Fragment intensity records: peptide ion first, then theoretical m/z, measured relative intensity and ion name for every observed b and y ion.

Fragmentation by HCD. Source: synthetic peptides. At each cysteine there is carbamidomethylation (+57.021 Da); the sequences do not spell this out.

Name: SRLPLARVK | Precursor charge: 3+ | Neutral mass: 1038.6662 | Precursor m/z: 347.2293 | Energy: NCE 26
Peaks
147.113, 4 "y1"
179.116, 1 "b3²⁺"
227.642, 7 "b4²⁺"
237.163, 2 "y4²⁺"
244.140, 14 "b2"
246.181, 1 "y2"
342.232, 8 "y6²⁺"
357.224, 100 "b3"
397.753, 19 "b7²⁺"
402.282, 7 "y3"
447.288, 4 "b8²⁺"
454.277, 2 "b4"
473.319, 67 "y4"
567.361, 5 "b5"
586.404, 19 "y5"
683.456, 3 "y6"

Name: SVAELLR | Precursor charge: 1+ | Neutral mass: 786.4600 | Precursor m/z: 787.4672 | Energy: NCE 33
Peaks
175.119, 100 "y1"
187.108, 12 "b2"
258.145, 27 "b3"
288.203, 7 "y2"
387.187, 72 "b4"
401.287, 54 "y3"
500.271, 35 "b5"
601.367, 9 "y5"
613.356, 7 "b6"

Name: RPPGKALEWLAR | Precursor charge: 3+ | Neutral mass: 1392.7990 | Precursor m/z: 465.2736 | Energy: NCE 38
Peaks
175.119, 37 "y1"
246.156, 24 "y2"
254.161, 14 "b2"
268.669, 2 "b5²⁺"
304.187, 22 "b6²⁺"
351.214, 2 "b3"
359.240, 43 "y3"
360.729, 5 "b7²⁺"
408.235, 39 "b4"
536.330, 40 "b5"
545.319, 100 "y4"
570.830, 4 "y10²⁺"
607.367, 30 "b6"
619.356, 6 "y11²⁺"
674.362, 82 "y5"
720.452, 4 "b7"
787.446, 28 "y6"
849.494, 7 "b8"
858.483, 19 "y7"
1043.600, 2 "y9"
1140.652, 2 "y10"

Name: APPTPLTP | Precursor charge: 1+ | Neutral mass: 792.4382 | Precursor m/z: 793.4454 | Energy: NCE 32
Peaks
169.097, 18 "b2"
217.118, 100 "y2"
266.150, 22 "b3"
330.202, 5 "y3"
367.198, 34 "b4"
427.255, 40 "y4"
464.250, 9 "b5"
577.334, 22 "b6"

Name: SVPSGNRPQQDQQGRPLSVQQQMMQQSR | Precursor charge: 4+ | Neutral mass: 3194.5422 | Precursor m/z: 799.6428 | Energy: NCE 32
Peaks
175.119, 6 "y1"
187.108, 16 "b2"
262.151, 6 "y2"
325.158, 3 "y5²⁺"
390.210, 6 "y3"
390.678, 3 "y6²⁺"
518.268, 16 "y4"
578.287, 3 "b16³⁺"
615.982, 4 "b17³⁺"
649.309, 31 "y5"
780.349, 34 "y6"
887.446, 4 "y15²⁺"
908.408, 18 "y7"
923.469, 30 "b9"
942.460, 12 "y24³⁺"
951.475, 3 "y16²⁺"
971.470, 25 "y25³⁺"
1003.821, 100 "y26³⁺"
1015.505, 10 "y17²⁺"
1016.520, 7 "b19²⁺"
1036.466, 13 "y8"
1051.528, 12 "b10"
1080.549, 3 "b20²⁺"
1144.578, 3 "b21²⁺"
1164.525, 1 "y9"
1166.555, 1 "b11"
1249.603, 3 "y21²⁺"

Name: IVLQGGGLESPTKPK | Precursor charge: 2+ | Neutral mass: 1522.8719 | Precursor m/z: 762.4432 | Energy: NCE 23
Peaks
213.160, 40 "b2"
244.166, 40 "y2"
599.825, 20 "y12²⁺"
656.367, 100 "y13²⁺"
1070.584, 40 "y11"

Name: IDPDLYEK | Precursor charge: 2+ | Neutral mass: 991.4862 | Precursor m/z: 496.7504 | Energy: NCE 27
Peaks
147.113, 6 "y1"
229.118, 36 "b2"
276.155, 2 "y2"
326.171, 4 "b3"
382.695, 100 "y6²⁺"
439.219, 7 "y3"
440.208, 27 "y7²⁺"
441.198, 5 "b4"
552.303, 15 "y4"
554.282, 2 "b5"
667.330, 87 "y5"
764.383, 100 "y6"
846.388, 1 "b7"
879.409, 15 "y7"

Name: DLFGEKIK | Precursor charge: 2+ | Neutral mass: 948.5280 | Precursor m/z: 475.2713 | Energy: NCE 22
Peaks
147.113, 7 "y1"
229.118, 42 "b2"
260.197, 3 "y2"
361.216, 43 "y6²⁺"
376.187, 8 "b3"
388.292, 4 "y3"
417.758, 18 "y7²⁺"
433.208, 2 "b4"
517.334, 4 "y4"
562.251, 3 "b5"
574.356, 53 "y5"
690.346, 1 "b6"
721.424, 100 "y6"
803.430, 11 "b7"

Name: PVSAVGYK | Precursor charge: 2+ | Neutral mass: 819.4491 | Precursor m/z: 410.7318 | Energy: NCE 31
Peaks
147.113, 32 "y1"
197.128, 21 "b2"
284.160, 7 "b3"
310.176, 20 "y2"
355.198, 5 "b4"
367.198, 48 "y3"
454.266, 1 "b5"
466.266, 24 "y4"
511.287, 1 "b6"
537.303, 11 "y5"
624.335, 100 "y6"
723.404, 47 "y7"

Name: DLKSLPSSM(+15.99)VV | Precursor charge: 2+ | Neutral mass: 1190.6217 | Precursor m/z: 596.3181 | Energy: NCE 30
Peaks
118.086, 24 "y1"
217.155, 73 "y2"
229.118, 20 "b2"
327.695, 10 "b6²⁺"
357.213, 13 "b3"
364.190, 10 "y3"
444.245, 11 "b4"
451.222, 8 "y4"
488.244, 14 "b9²⁺"
557.329, 96 "b5"
635.307, 99 "y6"
741.414, 34 "b7"
748.391, 9 "y7"
828.446, 32 "b8"
963.518, 14 "y9"
975.482, 100 "b9"
1074.550, 19 "b10"

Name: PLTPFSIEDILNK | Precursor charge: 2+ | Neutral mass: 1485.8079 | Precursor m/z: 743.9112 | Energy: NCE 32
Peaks
147.113, 5 "y1"
211.144, 76 "b2"
261.156, 16 "y2"
312.192, 58 "b3"
374.240, 9 "y3"
487.324, 11 "y4"
588.319, 26 "y10²⁺"
602.351, 8 "y5"
638.843, 21 "y11²⁺"
731.393, 12 "y6"
844.477, 9 "y7"
931.509, 25 "y8"
1000.499, 6 "b9"
1078.578, 16 "y9"
1113.583, 4 "b10"
1175.631, 100 "y10"
1276.678, 30 "y11"
1389.762, 6 "y12"

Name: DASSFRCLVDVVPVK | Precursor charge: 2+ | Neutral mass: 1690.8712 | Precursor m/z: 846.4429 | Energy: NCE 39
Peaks
147.113, 31 "y1"
187.071, 6 "b2"
246.181, 16 "y2"
274.103, 2 "b3"
343.234, 42 "y3"
412.671, 1 "b7²⁺"
442.302, 3 "y4"
469.213, 1 "b8²⁺"
576.261, 2 "b10²⁺"
664.305, 5 "b6"
824.336, 4 "b7"
937.420, 5 "b8"
1036.488, 16 "b9"
1151.515, 100 "b10"
1250.583, 18 "b11"
1349.652, 8 "b12"

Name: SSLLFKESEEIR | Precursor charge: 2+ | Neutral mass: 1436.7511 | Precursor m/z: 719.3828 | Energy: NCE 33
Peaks
175.071, 10 "b2"
175.119, 20 "y1"
288.155, 59 "b3"
288.203, 36 "y2"
401.239, 24 "b4"
417.246, 6 "y3"
445.733, 11 "y7²⁺"
519.267, 20 "y8²⁺"
546.288, 4 "y4"
548.308, 6 "b5"
575.809, 18 "y9²⁺"
632.351, 16 "y10²⁺"
633.320, 34 "y5"
675.867, 9 "y11²⁺"
762.363, 65 "y6"
805.445, 6 "b7"
890.458, 78 "y7"
892.477, 1 "b8"
1021.520, 2 "b9"
1037.526, 100 "y8"
1150.610, 30 "y9"
1263.694, 4 "y10"

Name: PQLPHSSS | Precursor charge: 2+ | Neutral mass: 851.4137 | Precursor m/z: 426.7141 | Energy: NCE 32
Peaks
106.050, 19 "y1"
193.082, 13 "y2"
226.119, 100 "b2"
280.114, 5 "y3"
287.161, 67 "b5²⁺"
330.677, 29 "b6²⁺"
339.203, 44 "b3"
374.193, 4 "b7²⁺"
417.173, 58 "y4"
436.255, 28 "b4"
514.226, 98 "y5"
573.314, 12 "b5"
627.310, 27 "y6"
747.378, 4 "b7"
755.368, 9 "y7"